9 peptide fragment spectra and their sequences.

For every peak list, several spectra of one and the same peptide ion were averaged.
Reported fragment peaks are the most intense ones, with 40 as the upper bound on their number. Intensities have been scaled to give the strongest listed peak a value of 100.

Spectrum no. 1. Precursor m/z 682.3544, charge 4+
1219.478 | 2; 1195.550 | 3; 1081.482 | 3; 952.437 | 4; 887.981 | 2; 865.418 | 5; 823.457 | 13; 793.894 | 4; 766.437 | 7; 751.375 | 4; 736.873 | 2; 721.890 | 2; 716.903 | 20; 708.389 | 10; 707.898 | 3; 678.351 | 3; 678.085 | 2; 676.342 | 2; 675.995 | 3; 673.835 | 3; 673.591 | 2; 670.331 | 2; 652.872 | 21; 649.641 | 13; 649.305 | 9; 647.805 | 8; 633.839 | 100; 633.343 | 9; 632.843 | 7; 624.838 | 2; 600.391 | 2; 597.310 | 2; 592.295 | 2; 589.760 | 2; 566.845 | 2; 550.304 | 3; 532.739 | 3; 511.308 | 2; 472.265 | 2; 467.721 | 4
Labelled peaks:
* 550.304 = b(3)
* 566.845 = y(7)^2
* 652.872 = y(9)^2
* 678.085 = prec-NH3^4
* 707.898 = y(10)-H2O^2
* 708.389 = y(10)-NH3^2
* 716.903 = y(10)^2
* 751.375 = b(5)
* 766.437 = y(11)^2
* 823.457 = y(12)^2
* 865.418 = b(6)
* 887.981 = y(13)^2
* 952.437 = b(7)
* 1081.482 = b(8)
* 1195.550 = b(9)
Ranking: {"[iTRAQ4plex]-EIYSNNSENVQGDNNDIIK[iTRAQ4plex]K[iTRAQ4plex]": 0.90}

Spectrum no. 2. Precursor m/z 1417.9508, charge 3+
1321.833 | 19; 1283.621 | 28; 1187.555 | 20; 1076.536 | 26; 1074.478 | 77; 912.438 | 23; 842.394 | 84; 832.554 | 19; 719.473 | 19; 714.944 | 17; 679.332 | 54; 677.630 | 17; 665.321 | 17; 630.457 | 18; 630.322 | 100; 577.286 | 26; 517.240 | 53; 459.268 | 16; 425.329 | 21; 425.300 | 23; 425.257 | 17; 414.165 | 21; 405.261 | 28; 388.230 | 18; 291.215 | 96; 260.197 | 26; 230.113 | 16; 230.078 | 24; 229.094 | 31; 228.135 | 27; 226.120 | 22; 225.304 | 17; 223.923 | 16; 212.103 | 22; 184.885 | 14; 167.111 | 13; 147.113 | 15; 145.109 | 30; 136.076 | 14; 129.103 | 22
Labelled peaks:
* 136.076 = immonium Y
* 145.109 = whole tag
* 228.135 = internal-NI
* 229.094 = internal-NN
* 230.078 = internal-ND
* 291.215 = y(1)
* 388.230 = y(2)-NH3
* 405.261 = y(2)
* 517.240 = b(3)
* 630.322 = b(4)
* 679.332 = y(4)
* 842.394 = y(5)
* 1074.478 = b(8)
* 1187.555 = b(9)
* 1283.621 = b(10)-NH3
Ranking: {"[iTRAQ4plex]-EENITNNDIIC[Carbamidomethyl]NDENIYNDENIC[Carbamidomethyl]NDNIYC[Carbamidomethyl]NNK[iTRAQ4plex]": 0.90}

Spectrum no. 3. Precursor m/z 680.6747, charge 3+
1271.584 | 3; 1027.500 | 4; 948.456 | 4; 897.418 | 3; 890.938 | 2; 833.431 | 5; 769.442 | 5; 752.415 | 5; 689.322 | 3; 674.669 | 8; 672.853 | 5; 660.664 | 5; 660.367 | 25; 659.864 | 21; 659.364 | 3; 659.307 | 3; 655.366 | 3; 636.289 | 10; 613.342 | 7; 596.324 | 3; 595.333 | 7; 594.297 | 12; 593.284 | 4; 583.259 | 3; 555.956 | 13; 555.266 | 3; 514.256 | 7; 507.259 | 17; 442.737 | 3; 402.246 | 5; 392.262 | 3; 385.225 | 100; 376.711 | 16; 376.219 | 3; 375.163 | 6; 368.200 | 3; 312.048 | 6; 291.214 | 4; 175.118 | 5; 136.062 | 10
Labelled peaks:
* 175.118 = y(1)
* 368.200 = internal-PNR
* 375.163 = b(2)
* 376.711 = y(6)-NH3^2
* 385.225 = y(6)^2
* 402.246 = y(3)
* 442.737 = y(7)^2
* 507.259 = y(8)^2
* 514.256 = b(7)^2
* 555.266 = a(4)
* 555.956 = y(13)^3
* 583.259 = b(4)
* 593.284 = y(10)^2
* 594.297 = y(14)^3
* 595.333 = internal-PNRLN
* 596.324 = internal-DAHK[iTRAQ4plex]
* 636.289 = b(9)^2
* 655.366 = y(5)-NH3
* 674.669 = prec-H2O^3
* 752.415 = y(6)-NH3
* 769.442 = y(6)
* 833.431 = y(13)^2
* 890.938 = y(14)^2
* 1027.500 = b(7)
* 1271.584 = b(9)
Ranking: {"[iTRAQ4plex]-DDAHK[iTRAQ4plex]GDEDPNRLNR": 0.99}

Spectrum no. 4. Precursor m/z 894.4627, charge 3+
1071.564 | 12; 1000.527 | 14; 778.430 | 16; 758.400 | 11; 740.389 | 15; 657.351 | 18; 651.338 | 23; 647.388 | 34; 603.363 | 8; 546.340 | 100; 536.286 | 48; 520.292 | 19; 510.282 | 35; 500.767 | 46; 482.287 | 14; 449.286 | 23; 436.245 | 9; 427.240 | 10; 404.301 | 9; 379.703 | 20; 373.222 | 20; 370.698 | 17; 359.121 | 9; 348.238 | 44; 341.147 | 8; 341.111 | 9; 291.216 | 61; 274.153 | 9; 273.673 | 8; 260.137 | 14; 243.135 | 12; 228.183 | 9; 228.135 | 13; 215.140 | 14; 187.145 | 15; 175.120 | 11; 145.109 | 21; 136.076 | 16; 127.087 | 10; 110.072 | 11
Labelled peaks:
* 110.072 = immonium H
* 145.109 = whole tag
* 187.145 = internal-TL-CO
* 215.140 = internal-TL
* 243.135 = internal-LE
* 260.137 = b(1)
* 273.673 = y(4)^2
* 291.216 = y(1)
* 341.111 = internal-END-H2O
* 348.238 = y(2)
* 359.121 = internal-END
* 370.698 = b(5)-H2O^2
* 373.222 = b(2)
* 379.703 = b(5)^2
* 427.240 = b(6)-H2O^2
* 436.245 = b(6)^2
* 449.286 = y(3)
* 482.287 = a(3)
* 500.767 = b(7)^2
* 510.282 = b(3)
* 536.286 = b(8)^2
* 546.340 = y(4)
* 647.388 = y(5)
* 651.338 = b(10)-H2O^2
* 657.351 = b(4)
* 740.389 = b(5)-H2O
* 758.400 = b(5)
* 778.430 = y(6)
* 1000.527 = b(7)
* 1071.564 = b(8)
Ranking: {"[iTRAQ4plex]-DIHFTLEAFTIENDLMTPTGK[iTRAQ4plex]": 0.99}

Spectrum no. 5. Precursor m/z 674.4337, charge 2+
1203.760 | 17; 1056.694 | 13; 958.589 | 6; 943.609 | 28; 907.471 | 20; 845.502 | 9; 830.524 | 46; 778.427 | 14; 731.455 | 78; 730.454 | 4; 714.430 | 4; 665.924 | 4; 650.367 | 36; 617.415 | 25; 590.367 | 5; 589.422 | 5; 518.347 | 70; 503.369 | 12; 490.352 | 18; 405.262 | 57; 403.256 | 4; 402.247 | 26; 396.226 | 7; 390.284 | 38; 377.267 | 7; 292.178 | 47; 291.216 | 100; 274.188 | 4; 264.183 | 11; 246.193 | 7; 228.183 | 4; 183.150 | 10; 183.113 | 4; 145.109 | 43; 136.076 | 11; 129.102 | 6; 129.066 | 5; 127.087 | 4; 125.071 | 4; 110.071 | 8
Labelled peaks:
* 145.109 = whole tag
* 264.183 = a(1)
* 274.188 = y(1)-NH3
* 291.216 = y(1)
* 292.178 = b(1)
* 377.267 = a(2)
* 390.284 = y(2)
* 405.262 = b(2)
* 490.352 = a(3)
* 503.369 = y(3)
* 518.347 = b(3)
* 589.422 = a(4)
* 617.415 = b(4)
* 665.924 = prec-NH3^2
* 714.430 = y(6)-NH3
* 731.455 = b(6)
* 830.524 = y(7)
* 845.502 = b(7)
* 943.609 = y(8)
* 958.589 = b(8)
* 1056.694 = y(9)
Ranking: {"[iTRAQ4plex]-FILVGGNLVK[iTRAQ4plex]": 0.99}

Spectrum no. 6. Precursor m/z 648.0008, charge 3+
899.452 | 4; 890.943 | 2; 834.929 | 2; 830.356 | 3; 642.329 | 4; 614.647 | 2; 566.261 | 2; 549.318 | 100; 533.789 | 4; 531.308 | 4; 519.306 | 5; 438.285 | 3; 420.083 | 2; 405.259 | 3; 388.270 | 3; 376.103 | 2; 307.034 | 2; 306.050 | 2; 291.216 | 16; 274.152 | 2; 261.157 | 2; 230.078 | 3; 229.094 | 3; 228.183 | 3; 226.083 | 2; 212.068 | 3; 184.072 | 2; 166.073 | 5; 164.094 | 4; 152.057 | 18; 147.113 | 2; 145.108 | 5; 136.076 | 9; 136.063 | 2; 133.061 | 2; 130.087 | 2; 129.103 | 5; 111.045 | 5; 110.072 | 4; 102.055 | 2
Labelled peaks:
* 102.055 = immonium E
* 136.076 = immonium Y
* 145.108 = whole tag
* 274.152 = b(1)
* 291.216 = y(1)
* 405.259 = y(2)
* 519.306 = y(3)
* 533.789 = b(6)^2
* 566.261 = b(3)
* 642.329 = prec-NH3^3
* 834.929 = y(11)^2
Ranking: {"[iTRAQ4plex]-EEYIK[iTRAQ4plex]DENNNNK[iTRAQ4plex]": 0.99}

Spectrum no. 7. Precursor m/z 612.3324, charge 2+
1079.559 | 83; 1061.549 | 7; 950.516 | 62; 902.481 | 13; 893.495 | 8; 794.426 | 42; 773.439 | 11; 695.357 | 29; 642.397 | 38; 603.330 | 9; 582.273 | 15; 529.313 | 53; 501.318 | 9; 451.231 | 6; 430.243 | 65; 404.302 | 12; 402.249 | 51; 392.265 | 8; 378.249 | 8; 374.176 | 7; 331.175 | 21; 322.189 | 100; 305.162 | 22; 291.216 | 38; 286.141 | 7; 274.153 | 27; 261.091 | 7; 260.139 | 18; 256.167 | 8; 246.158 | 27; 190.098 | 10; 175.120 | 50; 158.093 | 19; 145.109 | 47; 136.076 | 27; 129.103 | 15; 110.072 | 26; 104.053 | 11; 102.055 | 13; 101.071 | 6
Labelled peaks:
* 102.055 = immonium E
* 104.053 = immonium M
* 145.109 = whole tag
* 158.093 = y(1)-NH3
* 175.120 = y(1)
* 246.158 = a(1)
* 256.167 = internal-GVV
* 261.091 = internal-ME
* 274.153 = b(1)
* 305.162 = y(2)-NH3
* 322.189 = y(2)
* 331.175 = b(2)
* 374.176 = internal-LME
* 402.249 = a(3)
* 430.243 = b(3)
* 451.231 = y(3)
* 501.318 = a(4)
* 529.313 = b(4)
* 582.273 = y(4)
* 603.330 = prec-H2O^2
* 642.397 = b(5)
* 695.357 = y(5)
* 773.439 = b(6)
* 794.426 = y(6)
* 893.495 = y(7)
* 902.481 = b(7)
* 950.516 = y(8)
Ranking: {"[iTRAQ4plex]-EGVVLMEFR": 0.99}

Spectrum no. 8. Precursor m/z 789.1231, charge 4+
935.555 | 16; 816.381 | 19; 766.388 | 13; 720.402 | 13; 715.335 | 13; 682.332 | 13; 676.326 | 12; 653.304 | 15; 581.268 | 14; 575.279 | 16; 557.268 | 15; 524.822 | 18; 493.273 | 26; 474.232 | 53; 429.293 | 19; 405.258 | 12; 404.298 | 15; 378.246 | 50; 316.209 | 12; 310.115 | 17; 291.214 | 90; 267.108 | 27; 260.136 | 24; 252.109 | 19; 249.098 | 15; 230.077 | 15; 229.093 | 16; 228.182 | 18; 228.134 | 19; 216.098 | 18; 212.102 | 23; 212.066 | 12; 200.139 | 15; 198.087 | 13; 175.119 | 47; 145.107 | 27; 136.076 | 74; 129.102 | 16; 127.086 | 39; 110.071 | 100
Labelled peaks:
* 136.076 = immonium Y
* 145.107 = whole tag
* 175.119 = y(1)
* 260.136 = b(1)
* 474.232 = b(3)
* 524.822 = y(7)^2
* 557.268 = b(4)-H2O
* 575.279 = b(4)
* 676.326 = b(5)
* 715.335 = b(6)-H2O
* 816.381 = b(7)-H2O
* 935.555 = y(6)
Ranking: {"[iTRAQ4plex]-DVDTTGTLDNYGM[Oxidation]GNEM[Oxidation]DIFNNLK[iTRAQ4plex]R": 0.90}

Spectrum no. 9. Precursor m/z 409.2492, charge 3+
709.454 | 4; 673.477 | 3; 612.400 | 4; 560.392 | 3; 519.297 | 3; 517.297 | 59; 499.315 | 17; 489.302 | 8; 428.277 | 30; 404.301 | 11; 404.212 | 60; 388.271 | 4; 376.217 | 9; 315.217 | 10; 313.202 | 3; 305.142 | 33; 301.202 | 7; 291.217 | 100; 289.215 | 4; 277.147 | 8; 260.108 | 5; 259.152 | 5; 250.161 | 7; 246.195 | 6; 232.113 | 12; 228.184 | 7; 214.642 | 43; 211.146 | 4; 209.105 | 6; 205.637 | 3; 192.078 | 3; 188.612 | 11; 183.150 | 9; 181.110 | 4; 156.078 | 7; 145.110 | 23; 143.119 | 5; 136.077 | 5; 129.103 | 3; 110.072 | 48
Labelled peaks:
* 110.072 = immonium H
* 145.110 = whole tag
* 181.110 = internal-AH-CO
* 183.150 = internal-LP-CO
* 209.105 = internal-AH
* 211.146 = internal-LP
* 214.642 = y(2)^2
* 250.161 = y(3)^2
* 277.147 = a(1)
* 291.217 = y(1)
* 305.142 = b(1)
* 376.217 = a(2)
* 404.212 = b(2)
* 428.277 = y(2)
* 489.302 = a(3)
* 499.315 = y(3)
* 517.297 = b(3)
* 612.400 = y(4)
* 709.454 = y(5)
Ranking: {"[iTRAQ4plex]-C[Carbamidomethyl]VLPLAHK[iTRAQ4plex]": 0.99}

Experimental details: The sample under study is from Plasmodium falciparum. Fragmentation used: HCD.